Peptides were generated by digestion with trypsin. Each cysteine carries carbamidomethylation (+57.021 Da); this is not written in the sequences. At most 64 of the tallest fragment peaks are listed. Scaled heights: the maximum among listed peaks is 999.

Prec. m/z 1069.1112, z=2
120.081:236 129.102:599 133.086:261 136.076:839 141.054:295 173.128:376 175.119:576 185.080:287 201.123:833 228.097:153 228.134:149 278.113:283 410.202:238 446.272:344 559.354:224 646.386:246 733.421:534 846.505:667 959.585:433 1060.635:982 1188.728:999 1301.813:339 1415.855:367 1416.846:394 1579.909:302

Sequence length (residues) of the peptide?
Residue count: 20.

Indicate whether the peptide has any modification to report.
None.

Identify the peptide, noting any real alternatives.
LSISGTYNLKTLLSSLGITR
Est. probability: 99%

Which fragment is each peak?
y1 +R 175.119, y4 +GIT 446.272, y5 +L 559.354, y6 +S 646.386, y7 +S 733.421, y8 +L 846.505, y9 +L 959.585, y10 +T 1060.635, y11 +K 1188.728, y12 +L 1301.813, y13 +N 1415.855, b2 +LS 201.123, a2 173.128, int(NL) 228.134, int(YN) 278.113, Y immonium 136.076

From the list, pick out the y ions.
y1, y4, y5, y6, y7, y8, y9, y10, y11, y12 and y13.

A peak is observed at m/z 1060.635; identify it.
The ion at m/z 1060.635 is y10, corresponding to the last 10 residues (TLLSSLGITR), charge 1+.

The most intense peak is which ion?
Ion y11 is the peak at m/z 1188.728: the last 11 residues (KTLLSSLGITR), charge 1+.